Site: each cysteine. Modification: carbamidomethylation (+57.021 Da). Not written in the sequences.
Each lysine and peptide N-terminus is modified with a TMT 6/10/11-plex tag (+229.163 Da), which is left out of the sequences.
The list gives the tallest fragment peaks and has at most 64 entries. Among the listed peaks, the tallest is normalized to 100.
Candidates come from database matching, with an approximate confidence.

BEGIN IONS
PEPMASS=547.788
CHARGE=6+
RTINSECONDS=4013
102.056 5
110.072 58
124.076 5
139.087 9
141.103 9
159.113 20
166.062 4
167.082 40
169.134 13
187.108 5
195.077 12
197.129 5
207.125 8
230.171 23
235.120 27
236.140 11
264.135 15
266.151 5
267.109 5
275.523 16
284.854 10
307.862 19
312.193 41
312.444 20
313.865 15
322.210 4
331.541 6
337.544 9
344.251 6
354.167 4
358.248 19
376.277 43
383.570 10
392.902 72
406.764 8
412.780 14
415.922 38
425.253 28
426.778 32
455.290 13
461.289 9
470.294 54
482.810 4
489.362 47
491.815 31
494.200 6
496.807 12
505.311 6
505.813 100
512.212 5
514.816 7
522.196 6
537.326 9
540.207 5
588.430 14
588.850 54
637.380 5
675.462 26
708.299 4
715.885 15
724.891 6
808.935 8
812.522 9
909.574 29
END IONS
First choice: QKHSAPS[Phospho]PPVSVGS[Phospho]EEHPHSVLK
P(correct): 60%
Other contenders: QKHSAPS[Phospho]PPVS[Phospho]VGSEEHPHSVLK (35%)
From protein: Purine-rich element-binding protein gamma (Purg, Q8R4E6)
Annotated peaks, assuming the first: 102.056 imm(E), 110.072 imm(H), 159.113 internal-VS-CO, 169.134 internal-PV-CO, 187.108 internal-VS, 197.129 internal-PV, 207.125 internal-HP-CO, 230.171 tag ion, 235.120 internal-HP, 267.109 internal-EH, 284.854 b3+++, 313.865 b4+++, 337.544 b5+++, 358.248 b2++, 376.277 y1, 406.764 y5++, 426.778 b3++, 455.290 y6++, 461.289 b4-H2O++, 470.294 b4++, 489.362 y2, 496.807 b5-H2O++, 505.813 b5++, 514.816 y7-H2O++, 588.430 y3, 588.850 b7-H3PO4++, 637.380 b8-H3PO4++, 675.462 y4, 715.885 y11-H3PO4++, 808.935 y13-H3PO4++, 812.522 y5, 909.574 y6

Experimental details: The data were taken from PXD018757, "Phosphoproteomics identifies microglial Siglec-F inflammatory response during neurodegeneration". Taxonomy: Mus musculus. Experimental condition: method: TMT labelled, phosphopeptide enrichment, LC-MS/MS. Digestion protease: trypsin. Dissociation method: HCD.